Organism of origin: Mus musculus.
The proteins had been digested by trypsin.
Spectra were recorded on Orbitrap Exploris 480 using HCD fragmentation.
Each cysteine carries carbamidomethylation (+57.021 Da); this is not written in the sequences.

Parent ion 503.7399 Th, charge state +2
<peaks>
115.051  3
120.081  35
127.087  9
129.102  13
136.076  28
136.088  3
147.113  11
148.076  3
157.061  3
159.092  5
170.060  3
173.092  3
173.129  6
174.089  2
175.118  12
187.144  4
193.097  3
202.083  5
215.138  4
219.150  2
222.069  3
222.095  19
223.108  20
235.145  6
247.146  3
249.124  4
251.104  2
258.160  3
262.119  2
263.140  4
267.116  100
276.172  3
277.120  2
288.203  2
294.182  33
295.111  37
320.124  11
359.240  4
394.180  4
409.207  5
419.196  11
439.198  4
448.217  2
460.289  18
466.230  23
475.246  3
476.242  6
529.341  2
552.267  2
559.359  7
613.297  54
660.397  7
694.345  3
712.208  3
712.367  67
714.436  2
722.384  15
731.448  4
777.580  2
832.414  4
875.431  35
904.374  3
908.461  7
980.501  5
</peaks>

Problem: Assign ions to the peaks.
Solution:
ion	m/z
y1	147.113
y2	294.182
y3	409.207
y4	466.230
y5	613.297
y6	712.367
y7	875.431
b2	295.111
b3	394.180
y1-H2O	129.102
y2-H2O	276.172
y4-H2O	448.217
a2	267.116
internal VF-CO	219.150
internal YV-CO	235.145
internal VF	247.146
internal YV	263.140
internal FGD	320.124
internal VFGD	419.196
imm. F	120.081
imm. Y	136.076

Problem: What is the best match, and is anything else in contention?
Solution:
- MYVFGDFK 0.99